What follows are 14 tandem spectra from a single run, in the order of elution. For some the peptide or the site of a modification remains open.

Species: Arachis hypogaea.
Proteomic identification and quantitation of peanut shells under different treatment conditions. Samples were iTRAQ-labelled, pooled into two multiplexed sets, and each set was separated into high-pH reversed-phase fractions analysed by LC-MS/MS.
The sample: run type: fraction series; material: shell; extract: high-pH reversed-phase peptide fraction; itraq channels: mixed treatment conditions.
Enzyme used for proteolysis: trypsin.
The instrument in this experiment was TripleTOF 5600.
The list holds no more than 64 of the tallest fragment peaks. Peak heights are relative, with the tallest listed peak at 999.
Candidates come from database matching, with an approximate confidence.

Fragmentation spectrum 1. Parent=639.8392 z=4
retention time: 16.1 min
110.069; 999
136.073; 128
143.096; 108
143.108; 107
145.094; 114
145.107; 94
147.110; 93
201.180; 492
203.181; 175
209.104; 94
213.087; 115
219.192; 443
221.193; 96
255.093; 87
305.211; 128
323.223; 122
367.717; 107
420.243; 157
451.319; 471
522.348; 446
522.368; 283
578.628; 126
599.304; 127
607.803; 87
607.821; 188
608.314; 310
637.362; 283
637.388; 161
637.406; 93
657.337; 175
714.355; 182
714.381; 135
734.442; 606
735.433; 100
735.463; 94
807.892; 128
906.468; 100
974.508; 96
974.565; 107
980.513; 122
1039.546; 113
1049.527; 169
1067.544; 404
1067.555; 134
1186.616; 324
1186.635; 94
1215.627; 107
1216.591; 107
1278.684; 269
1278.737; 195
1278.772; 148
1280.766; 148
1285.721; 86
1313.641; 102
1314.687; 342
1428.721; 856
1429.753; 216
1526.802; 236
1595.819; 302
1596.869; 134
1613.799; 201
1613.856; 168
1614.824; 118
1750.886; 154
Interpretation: (itraq8)-DREFAGSFVNVSHAPN(deam)AK(itraq8) at M+1 [probable]; or (itraq8)-DREFAGSFVN(deam)VSHAPN(deam)AK(itraq8) [unlikely]
A deamidated peptide is hard to tell from a heavier isotope of the unmodified one.
Bonds covered: 13 of 17
Assigned peaks (first sequence):
110.069 → imm(H)
209.104 → internal-HA
213.087 → internal-PN(deam)
305.211 → cleaved tag
367.717 → y4^2
420.243 → b1
451.319 → y1
522.348 → y2
599.304 → b8-NH3^2
607.803 → b8^2
637.388 → y3
657.337 → b9^2
714.355 → b10^2
734.442 → y4
906.468 → b5-NH3
980.513 → b6
1039.546 → a7
1049.527 → b7-H2O
1067.544 → b7
1526.802 → b11
1595.819 → b12-H2O
1613.799 → b12
1614.824 → y13-H2O
1750.886 → b13

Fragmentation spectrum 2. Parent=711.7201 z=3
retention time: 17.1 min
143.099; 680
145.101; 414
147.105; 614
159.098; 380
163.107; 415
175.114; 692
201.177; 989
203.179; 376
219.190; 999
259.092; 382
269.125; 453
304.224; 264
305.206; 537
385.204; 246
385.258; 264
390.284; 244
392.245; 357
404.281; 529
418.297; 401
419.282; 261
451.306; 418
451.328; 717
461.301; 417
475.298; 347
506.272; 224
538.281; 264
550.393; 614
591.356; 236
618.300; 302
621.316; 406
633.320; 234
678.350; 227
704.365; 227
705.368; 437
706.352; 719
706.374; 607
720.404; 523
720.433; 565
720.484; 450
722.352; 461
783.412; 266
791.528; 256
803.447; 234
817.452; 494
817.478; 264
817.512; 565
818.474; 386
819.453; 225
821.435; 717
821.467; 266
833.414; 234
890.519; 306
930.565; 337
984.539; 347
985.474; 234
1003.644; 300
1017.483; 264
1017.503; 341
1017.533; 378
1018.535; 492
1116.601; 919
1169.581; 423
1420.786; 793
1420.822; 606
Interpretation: (itraq8)-SN(deam)NTVYNATAAGIVK(itraq8) at M+1 [possible]; or (itraq8)-SNN(deam)TVYN(deam)ATAAGIVK(itraq8) [unlikely]; or (itraq8)-SN(deam)NTVYN(deam)ATAAGIVK(itraq8) [unlikely]
Assigned peaks (first sequence):
392.245 → b1
550.393 → y2
621.316 → b3
704.365 → b4-H2O
705.368 → b4-H2O iso1
720.484 → y4
722.352 → b4
791.528 → y5
821.435 → b5
1169.581 → b8

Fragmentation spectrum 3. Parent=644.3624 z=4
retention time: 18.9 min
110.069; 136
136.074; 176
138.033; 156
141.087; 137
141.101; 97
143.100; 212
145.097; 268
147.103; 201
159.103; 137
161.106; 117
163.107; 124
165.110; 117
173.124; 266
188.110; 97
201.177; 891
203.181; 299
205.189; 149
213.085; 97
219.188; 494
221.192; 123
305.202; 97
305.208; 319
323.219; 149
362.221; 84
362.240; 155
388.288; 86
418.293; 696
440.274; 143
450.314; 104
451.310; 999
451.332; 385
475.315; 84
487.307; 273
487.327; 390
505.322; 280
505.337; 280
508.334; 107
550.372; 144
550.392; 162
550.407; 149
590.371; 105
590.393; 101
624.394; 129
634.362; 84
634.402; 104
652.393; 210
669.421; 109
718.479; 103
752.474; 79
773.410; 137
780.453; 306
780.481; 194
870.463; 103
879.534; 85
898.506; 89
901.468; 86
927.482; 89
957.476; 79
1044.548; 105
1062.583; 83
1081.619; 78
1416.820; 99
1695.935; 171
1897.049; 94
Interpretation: (itraq8)-LSFQVSD(-h2o)K(itraq8)ENGGATVK(itraq8) [possible]; or (itraq8)-LSFQVS(-h2o)DK(itraq8)ENGGATVK(itraq8) [unlikely]; or (itraq8)-LSFQVSDK(itraq8)E(-h2o)NGGATVK(itraq8) [unlikely]; or (itraq8)-LSFQVSDK(itraq8)ENGGAT(-h2o)VK(itraq8) [unlikely]
The fragments leave the site open.
Assigned peaks (first sequence):
418.293 → b1
451.310 → y1
487.327 → b2-H2O
505.322 → b2
550.392 → y2
624.394 → a3
634.402 → y3-NH3
652.393 → b3
773.410 → internal-D(-h2o)K(itraq8)EN
780.453 → b4
879.534 → b5
898.506 → b11^2
1062.583 → b15^2
1695.935 → y11

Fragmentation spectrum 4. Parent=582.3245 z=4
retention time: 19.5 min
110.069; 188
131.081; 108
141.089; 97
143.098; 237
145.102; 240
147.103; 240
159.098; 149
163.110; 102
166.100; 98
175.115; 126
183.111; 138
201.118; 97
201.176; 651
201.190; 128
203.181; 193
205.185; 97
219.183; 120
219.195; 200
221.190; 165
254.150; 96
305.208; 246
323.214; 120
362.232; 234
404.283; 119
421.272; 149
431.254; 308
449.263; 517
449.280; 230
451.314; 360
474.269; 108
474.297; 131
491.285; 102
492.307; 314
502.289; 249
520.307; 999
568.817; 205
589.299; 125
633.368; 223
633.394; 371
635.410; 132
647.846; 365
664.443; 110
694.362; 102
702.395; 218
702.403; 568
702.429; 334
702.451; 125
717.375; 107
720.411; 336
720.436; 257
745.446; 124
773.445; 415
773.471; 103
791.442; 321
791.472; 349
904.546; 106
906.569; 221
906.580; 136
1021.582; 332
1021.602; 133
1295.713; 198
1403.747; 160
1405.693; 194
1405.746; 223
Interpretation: (itraq8)-GSALSALQGTN(deam)DEIGRK(itraq8) [probable]
Precursor mass error: -2.6 ppm; Bonds covered: 13 of 16
Assigned peaks:
362.232 → b1
421.272 → a2
431.254 → b2-H2O
449.263 → b2
451.314 → y1
492.307 → a3
502.289 → b3-H2O
520.307 → b3
568.817 → y7^2
633.394 → b4
647.846 → y9^2
664.443 → y3
702.403 → b5-H2O
720.411 → b5
773.445 → b6-H2O
791.442 → b6
904.546 → b7
906.569 → y5
1021.602 → y6
1405.746 → y10-NH3

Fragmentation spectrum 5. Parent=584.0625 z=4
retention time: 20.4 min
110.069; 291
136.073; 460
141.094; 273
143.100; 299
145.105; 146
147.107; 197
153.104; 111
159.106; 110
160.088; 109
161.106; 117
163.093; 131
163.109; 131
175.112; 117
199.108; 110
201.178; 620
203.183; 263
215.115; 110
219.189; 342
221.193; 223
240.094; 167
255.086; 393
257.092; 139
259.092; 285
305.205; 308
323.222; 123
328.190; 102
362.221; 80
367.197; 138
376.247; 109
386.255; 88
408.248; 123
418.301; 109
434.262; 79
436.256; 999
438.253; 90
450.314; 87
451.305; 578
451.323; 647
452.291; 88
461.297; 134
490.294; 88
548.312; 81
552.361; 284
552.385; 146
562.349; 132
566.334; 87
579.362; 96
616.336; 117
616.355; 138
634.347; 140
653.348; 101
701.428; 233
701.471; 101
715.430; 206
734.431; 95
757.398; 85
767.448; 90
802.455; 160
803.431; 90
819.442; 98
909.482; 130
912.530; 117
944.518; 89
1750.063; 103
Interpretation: (itraq8)-MPTVSIEQAQN(deam)NYTK(itraq8) [unlikely]; or (itraq8)-MPTVSIEQAQNN(deam)YTK(itraq8) [unlikely]; or (itraq8)-MPTVSIEQAQNNYTK(itraq8) at M+1 [unlikely]
Assigned peaks (first sequence):
136.073 → imm(Y)
436.256 → b1
451.323 → y1
552.361 → y2
616.336 → b3-H2O
634.347 → b3
715.430 → y3
757.398 → y10^2
802.455 → b5-H2O
944.518 → y5

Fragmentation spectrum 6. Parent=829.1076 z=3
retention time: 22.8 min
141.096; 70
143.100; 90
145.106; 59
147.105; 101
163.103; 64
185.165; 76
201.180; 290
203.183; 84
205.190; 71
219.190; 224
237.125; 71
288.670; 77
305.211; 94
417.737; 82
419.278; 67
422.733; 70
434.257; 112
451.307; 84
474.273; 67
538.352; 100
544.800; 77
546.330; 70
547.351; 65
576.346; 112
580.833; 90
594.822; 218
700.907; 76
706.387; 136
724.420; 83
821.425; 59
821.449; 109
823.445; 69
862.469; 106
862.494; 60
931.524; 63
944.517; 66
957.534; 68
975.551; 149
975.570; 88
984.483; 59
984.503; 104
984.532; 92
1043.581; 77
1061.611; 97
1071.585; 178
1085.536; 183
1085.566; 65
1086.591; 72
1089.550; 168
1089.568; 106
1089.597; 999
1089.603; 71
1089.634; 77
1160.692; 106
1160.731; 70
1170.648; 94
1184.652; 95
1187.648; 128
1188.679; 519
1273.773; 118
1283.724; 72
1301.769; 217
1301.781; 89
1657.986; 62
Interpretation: (itraq8)-RDGQTLNVLVTYDAN(-nh3)SK(itraq8) [likely]
Assigned peaks:
288.670 → b2^2
305.211 → cleaved tag
422.733 → b5-H2O^2
538.352 → y2
576.346 → b2
700.907 → b10^2
821.425 → y5
823.445 → p-NH3^3
862.469 → b5
957.534 → b6-H2O
975.551 → b6
984.503 → y6
1071.585 → b7-H2O
1085.536 → y7
1089.597 → b7
1170.648 → b8-H2O
1188.679 → b8
1283.724 → b9-H2O
1301.769 → b9

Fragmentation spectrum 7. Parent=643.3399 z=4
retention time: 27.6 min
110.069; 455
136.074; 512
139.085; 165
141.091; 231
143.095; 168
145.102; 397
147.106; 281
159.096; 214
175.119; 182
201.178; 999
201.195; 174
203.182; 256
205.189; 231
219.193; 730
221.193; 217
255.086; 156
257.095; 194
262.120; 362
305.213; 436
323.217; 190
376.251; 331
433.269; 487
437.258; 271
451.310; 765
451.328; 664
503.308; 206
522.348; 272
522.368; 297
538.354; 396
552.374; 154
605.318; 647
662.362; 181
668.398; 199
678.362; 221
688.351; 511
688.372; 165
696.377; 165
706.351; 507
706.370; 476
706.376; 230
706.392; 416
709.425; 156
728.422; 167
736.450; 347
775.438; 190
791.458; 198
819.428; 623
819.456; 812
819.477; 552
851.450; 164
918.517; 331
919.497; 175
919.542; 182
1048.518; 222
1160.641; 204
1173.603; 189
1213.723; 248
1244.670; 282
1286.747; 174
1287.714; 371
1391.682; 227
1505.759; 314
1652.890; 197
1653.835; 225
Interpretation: (itraq8)-QGDTLVFNFAN(deam)GQHDVAK(itraq8) [likely]; or (itraq8)-QGDTLVFNFANGQHDVAK(itraq8) at M+1 [unlikely]; or (itraq8)-QGDTLVFNFANGQ(deam)HDVAK(itraq8) [unlikely]; or (itraq8)-QGDTLVFN(deam)FANGQHDVAK(itraq8) [unlikely]
Assigned peaks (first sequence):
110.069 → imm(H)
305.213 → cleaved tag
433.269 → b1
437.258 → y5^2
451.310 → y1
522.348 → y2
605.318 → b3
688.351 → b4-H2O
696.377 → y10^2
706.370 → b4
736.450 → y4
791.458 → a5
819.456 → b5
918.517 → b6
1173.603 → y8
1244.670 → y9
1505.759 → y11

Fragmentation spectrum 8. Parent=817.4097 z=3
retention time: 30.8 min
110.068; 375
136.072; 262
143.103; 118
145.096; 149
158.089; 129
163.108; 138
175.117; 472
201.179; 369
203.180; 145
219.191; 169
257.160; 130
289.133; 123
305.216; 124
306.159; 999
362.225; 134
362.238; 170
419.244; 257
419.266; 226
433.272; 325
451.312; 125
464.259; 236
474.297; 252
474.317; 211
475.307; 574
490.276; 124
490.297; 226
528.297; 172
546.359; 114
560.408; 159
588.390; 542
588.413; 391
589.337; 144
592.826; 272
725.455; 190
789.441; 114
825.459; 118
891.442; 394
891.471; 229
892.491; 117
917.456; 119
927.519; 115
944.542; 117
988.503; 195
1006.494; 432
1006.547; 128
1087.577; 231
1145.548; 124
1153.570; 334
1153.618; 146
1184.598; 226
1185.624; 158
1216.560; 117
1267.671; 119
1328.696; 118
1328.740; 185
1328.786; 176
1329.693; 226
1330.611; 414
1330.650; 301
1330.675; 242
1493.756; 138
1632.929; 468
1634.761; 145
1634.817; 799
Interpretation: (itraq8)-GLLHSDQQ(deam)LFN(deam)GGSTDSIVR [possible]; or (itraq8)-GLLHSDQQLFN(deam)GGSTDSIVR at M+1 [possible]
A deamidated peptide is hard to tell from a heavier isotope of the unmodified one.
Assigned peaks (first sequence):
175.117 → y1
257.160 → y2-NH3
305.216 → cleaved tag
362.238 → b1
464.259 → b6^2
474.297 → y4
528.297 → b7^2
560.408 → a3
588.413 → b3
589.337 → y5
592.826 → b8^2
725.455 → b4
891.442 → y9
927.519 → b6
1006.494 → y10
1153.570 → y11
1184.598 → b8

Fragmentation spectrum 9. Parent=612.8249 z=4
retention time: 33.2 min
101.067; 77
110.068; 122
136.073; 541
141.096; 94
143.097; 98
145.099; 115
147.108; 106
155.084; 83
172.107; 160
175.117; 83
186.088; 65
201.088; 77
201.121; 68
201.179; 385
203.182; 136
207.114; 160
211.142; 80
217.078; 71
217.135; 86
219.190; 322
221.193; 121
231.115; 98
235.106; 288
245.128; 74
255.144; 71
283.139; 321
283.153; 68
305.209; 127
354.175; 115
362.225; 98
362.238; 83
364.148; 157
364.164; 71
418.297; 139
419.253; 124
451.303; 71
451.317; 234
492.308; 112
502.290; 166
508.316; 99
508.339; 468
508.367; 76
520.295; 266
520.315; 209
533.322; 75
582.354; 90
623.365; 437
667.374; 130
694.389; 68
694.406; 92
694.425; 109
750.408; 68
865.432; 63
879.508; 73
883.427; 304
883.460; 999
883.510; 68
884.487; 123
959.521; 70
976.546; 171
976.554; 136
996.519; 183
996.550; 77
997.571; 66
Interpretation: (itraq8)-GGTFTDIYAEIPGQAN(deam)GK(itraq8) [confident]
Precursor mass error: -3.6 ppm; Bonds covered: 11 of 17
Assigned peaks:
136.073 → imm(Y)
186.088 → internal-GQ
201.088 → internal-AE
207.114 → internal-YA-CO
211.142 → internal-IP
235.106 → internal-YA
283.139 → internal-PGQ
354.175 → internal-PGQA
362.238 → b1
364.148 → internal-FTD
419.253 → b2
451.317 → y1
492.308 → a3
502.290 → b3-H2O
508.339 → y2
520.295 → b3
623.365 → y3
667.374 → b4
694.406 → y4
750.408 → b5-H2O
865.432 → b6-H2O
883.460 → b6
959.521 → y7-NH3
976.546 → y7
996.519 → b7

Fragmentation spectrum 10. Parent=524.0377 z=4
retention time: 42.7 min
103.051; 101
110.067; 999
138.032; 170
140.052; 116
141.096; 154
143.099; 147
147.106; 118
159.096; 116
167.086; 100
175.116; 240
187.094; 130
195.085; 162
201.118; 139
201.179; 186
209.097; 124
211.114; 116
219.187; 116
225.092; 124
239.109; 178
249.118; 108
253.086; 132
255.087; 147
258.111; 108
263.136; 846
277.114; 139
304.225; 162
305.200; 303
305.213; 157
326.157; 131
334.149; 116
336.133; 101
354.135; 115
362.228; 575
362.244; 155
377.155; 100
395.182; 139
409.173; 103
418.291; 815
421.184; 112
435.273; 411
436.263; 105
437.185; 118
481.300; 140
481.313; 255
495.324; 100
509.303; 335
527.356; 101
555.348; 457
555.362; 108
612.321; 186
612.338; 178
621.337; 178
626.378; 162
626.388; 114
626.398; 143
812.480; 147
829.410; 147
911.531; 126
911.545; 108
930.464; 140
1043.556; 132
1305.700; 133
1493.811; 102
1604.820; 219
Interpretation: (itraq8)-IHAWVQEHGGGQIIPF [confident]
Precursor mass error: +2.7 ppm; Bonds covered: 8 of 15; Protein match: Obg-like ATPase 1 (Ahy_B04g069871, A0A444ZDX5)
Assigned peaks:
263.136 → y2
305.213 → cleaved tag
395.182 → internal-HAW
418.291 → b1
527.356 → a2
555.362 → b2
626.388 → b3
812.480 → b4
829.410 → y15-H2O^2
911.545 → b5
1305.700 → b8
1604.820 → b12

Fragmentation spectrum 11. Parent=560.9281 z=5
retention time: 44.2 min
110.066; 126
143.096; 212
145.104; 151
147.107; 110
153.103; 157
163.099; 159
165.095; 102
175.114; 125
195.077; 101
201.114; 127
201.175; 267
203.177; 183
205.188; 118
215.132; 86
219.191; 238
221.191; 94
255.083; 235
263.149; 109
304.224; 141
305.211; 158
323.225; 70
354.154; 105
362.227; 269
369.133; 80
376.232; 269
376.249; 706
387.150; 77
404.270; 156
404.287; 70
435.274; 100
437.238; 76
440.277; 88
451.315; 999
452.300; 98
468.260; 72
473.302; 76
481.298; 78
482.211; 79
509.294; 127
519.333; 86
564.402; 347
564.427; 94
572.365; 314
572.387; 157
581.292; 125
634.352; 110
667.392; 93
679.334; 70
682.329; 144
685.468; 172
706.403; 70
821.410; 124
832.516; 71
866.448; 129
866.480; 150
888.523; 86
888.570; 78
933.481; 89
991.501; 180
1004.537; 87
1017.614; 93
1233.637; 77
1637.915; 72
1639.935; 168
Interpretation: (itraq8)-APVLFQGIGHSLNPSNSLVLK(itraq8) at M+1 [possible]; or (itraq8)-APVLFQGIGHSLN(deam)PSNSLVLK(itraq8) [unlikely]; or (itraq8)-APVLFQGIGHSLNPSN(deam)SLVLK(itraq8) [unlikely]
A deamidated peptide is hard to tell from a heavier isotope of the unmodified one.
Protein match: Dolichyl-diphosphooligosaccharide--protein glycosyltransferase 48 kDa subunit (Ahy_B03g068147, A0A445A8R7)
Assigned peaks (first sequence):
305.211 → cleaved tag
376.249 → b1
451.315 → y1
473.302 → b2
564.402 → y2
572.365 → b3
685.468 → b4
706.403 → b11^2
832.516 → b5
1017.614 → b7

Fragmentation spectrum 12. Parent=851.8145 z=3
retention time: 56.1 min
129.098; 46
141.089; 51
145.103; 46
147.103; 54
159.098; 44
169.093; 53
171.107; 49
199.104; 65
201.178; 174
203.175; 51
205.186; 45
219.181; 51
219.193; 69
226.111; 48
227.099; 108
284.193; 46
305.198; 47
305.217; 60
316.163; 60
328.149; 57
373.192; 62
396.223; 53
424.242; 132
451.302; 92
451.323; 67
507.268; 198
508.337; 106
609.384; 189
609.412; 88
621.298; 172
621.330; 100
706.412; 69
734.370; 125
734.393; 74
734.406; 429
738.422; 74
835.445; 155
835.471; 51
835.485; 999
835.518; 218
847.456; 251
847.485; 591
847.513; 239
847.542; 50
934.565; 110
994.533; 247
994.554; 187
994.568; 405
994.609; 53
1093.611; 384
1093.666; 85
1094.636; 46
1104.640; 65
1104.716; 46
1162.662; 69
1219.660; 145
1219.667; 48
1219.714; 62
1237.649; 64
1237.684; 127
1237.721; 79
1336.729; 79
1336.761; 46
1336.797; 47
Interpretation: (itraq8)-SN(deam)NLLFVSGVLGLVPETGK(itraq8) [probable]
Precursor mass error: -17.9 ppm; Bonds covered: 14 of 18
Assigned peaks:
284.193 → internal-LGL
305.198 → y3^2
328.149 → internal-PET
451.323 → y1
507.268 → b2
508.337 → y2
609.384 → y3
734.393 → b4
738.422 → y4
835.485 → y5
847.485 → b5
934.565 → y6
994.554 → b6
1093.611 → b7
1104.640 → y8
1162.662 → b8-H2O
1219.660 → b9-H2O
1237.684 → b9
1336.729 → b10

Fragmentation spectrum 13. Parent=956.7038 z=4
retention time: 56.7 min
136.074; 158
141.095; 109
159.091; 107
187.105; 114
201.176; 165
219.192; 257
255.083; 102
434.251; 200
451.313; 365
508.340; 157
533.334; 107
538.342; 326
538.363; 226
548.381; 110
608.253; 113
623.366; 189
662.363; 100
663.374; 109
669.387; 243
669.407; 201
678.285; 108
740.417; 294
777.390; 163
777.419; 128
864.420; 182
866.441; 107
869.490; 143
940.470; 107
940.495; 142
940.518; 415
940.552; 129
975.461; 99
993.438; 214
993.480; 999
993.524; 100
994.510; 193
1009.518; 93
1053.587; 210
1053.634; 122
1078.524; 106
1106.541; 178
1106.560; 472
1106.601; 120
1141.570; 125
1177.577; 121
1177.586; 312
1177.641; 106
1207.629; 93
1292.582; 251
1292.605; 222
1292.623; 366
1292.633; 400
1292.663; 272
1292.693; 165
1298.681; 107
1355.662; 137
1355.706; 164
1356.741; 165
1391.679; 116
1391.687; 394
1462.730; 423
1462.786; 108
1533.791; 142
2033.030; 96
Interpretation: (itraq8)-EVEDSELADVAAVSAGN(deam)NYEVGNMIAEAMSK(itraq8) at M+1 [unlikely]; or (itraq8)-EVEDSELADVAAVSAGNN(deam)YEVGNMIAEAMSK(itraq8) at M+1 [unlikely]; or (itraq8)-EVEDSELADVAAVSAGN(deam)N(deam)YEVGNMIAEAMSK(itraq8) [unlikely]
A deamidated peptide is hard to tell from a heavier isotope of the unmodified one.
Assigned peaks (first sequence):
136.074 → imm(Y)
187.105 → internal-VS
434.251 → b1
451.313 → y1
533.334 → b2
538.342 → y2
662.363 → b3
669.387 → y3
740.417 → y4
777.390 → b4
864.420 → b5
940.518 → y6
975.461 → b6-H2O
993.480 → b6
1053.587 → y7
1106.560 → b7
1177.586 → b8
1292.623 → b9
1298.681 → y9
1355.706 → y10
1391.687 → b10
1462.730 → b11

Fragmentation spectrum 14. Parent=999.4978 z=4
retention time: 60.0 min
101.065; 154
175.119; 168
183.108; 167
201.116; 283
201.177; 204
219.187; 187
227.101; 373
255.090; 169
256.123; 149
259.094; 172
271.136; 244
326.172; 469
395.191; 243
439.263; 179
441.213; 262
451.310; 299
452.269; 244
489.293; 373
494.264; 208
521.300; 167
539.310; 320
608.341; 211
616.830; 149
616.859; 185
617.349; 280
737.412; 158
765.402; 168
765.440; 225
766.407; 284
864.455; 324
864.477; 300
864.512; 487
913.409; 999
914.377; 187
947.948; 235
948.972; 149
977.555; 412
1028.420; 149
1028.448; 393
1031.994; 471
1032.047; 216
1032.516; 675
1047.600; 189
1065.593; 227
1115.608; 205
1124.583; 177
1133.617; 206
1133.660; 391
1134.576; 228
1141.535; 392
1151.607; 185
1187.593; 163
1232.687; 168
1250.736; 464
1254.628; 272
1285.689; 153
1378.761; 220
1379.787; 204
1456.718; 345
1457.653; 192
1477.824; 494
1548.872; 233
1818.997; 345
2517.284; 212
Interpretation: (itraq8)-FSPEVISSVQVAAQALPAPEVISDILN(deam)GNWDHER at M+1 [possible]; or (itraq8)-FSPEVISSVQVAAQ(deam)ALPAPEVISDILNGN(deam)WDHER [unlikely]
Assigned peaks (first sequence):
175.119 → y1
326.172 → internal-PEV
395.191 → internal-PAPE
441.213 → y3
494.264 → internal-PAPEV
521.300 → b2-H2O
539.310 → b2
737.412 → a4
765.402 → b4
766.407 → b4 iso1
864.477 → b5
913.409 → y7
947.948 → y16^2
977.555 → b6
1028.420 → y8
1031.994 → y18^2
1133.617 → b8-H2O
1151.607 → b8
1232.687 → b9-H2O
1378.761 → b10
1456.718 → y27-H2O^2
1477.824 → b11
1548.872 → b12
1818.997 → b15
2517.284 → y23